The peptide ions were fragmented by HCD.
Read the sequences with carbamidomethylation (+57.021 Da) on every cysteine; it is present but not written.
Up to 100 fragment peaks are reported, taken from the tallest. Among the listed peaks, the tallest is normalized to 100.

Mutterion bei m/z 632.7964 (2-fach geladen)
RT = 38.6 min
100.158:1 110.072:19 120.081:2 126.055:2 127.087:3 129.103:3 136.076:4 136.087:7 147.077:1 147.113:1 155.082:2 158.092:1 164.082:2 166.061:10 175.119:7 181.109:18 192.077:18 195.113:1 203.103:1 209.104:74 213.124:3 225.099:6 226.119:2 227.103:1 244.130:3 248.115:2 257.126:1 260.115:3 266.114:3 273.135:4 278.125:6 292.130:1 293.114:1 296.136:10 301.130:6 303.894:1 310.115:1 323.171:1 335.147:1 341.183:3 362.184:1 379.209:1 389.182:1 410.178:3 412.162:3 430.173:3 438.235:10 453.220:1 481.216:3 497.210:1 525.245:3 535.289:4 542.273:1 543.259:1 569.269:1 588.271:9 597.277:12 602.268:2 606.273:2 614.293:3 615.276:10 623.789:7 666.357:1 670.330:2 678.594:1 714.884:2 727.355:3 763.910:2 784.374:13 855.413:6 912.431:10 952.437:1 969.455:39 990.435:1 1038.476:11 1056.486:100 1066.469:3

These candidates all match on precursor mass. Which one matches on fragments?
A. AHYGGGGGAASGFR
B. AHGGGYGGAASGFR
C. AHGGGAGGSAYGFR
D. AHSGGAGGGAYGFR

Pick D, AHSGGAGGGAYGFR. In terms of matched b and y ions, the counts are 5 for A, 5 for B, 6 for C and 15 for D.

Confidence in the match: 99%
Peak identities: {"y(12)": 1056.486, "b(2)": 209.104, "y(11)": 969.455, "imm. H": 110.072, "a(2)": 181.109, "y(8)": 784.374, "y(13)^2": 597.277, "y(12)-H2O": 1038.476, "y(10)": 912.431, "b(3)": 296.136, "y(13)-H2O^2": 588.271, "y(1)": 175.119, "precursor-H2O^2": 623.789, "b(3)-H2O": 278.125, "internal-HS": 225.099, "y(9)": 855.413, "imm. Y": 136.076, "y(7)": 727.355, "b(5)": 410.178, "y(4)-NH3": 525.245, "b(6)": 481.216, "y(6)": 670.330, "imm. F": 120.081, "internal-GAY": 292.130, "y(4)": 542.273, "b(4)-H2O": 335.147, "y(3)": 379.209, "y(3)-NH3": 362.184, "y(1)-NH3": 158.092, "a(6)": 453.220, "y(11)-NH3": 952.437}